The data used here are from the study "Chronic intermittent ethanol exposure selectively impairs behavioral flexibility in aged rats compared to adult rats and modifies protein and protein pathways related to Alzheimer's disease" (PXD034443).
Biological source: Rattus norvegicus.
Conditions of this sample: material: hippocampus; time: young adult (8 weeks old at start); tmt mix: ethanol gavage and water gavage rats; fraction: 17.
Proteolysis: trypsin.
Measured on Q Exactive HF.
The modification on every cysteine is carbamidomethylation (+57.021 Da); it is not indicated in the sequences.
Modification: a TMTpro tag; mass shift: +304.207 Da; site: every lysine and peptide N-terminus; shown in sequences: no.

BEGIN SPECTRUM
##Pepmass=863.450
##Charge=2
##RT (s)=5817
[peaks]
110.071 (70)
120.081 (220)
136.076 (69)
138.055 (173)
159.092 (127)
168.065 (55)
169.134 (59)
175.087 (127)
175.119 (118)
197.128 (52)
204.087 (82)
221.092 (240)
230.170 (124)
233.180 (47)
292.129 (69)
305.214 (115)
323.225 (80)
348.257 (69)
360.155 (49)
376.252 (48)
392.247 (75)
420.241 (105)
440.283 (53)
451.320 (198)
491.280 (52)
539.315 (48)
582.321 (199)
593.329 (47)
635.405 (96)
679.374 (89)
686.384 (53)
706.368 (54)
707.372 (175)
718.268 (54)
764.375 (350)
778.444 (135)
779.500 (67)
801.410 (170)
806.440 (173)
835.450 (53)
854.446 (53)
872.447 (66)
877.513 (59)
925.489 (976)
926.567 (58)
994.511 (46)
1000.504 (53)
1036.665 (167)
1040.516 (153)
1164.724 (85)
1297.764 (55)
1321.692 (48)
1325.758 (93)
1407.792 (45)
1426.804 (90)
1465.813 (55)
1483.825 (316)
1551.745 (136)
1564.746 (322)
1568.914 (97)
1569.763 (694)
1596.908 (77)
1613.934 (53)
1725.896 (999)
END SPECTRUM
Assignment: SFFN[+0.9840]AQFGSLFR (99%)
Modified residues: deamidation on N4 | Chemical formula: C76[13C]7H117N17[15N]2O21 | Intensity explained: 35% | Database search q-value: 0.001 | Measured neutral mass: 1724.885 Da | Residues the ladder does not order: F7-F11
Peak assignments: {"120.081": "Imm-F", "175.119": "y1+", "292.129": "int FGS", "305.214": "whole tag", "392.247": "b1+", "539.315": "b2+", "686.384": "b3+", "801.410": "b4+", "854.446": "y7+", "872.447": "b5+", "925.489": "y8+", "1000.504": "b6+", "1040.516": "y9+", "1725.896": "precursor+"}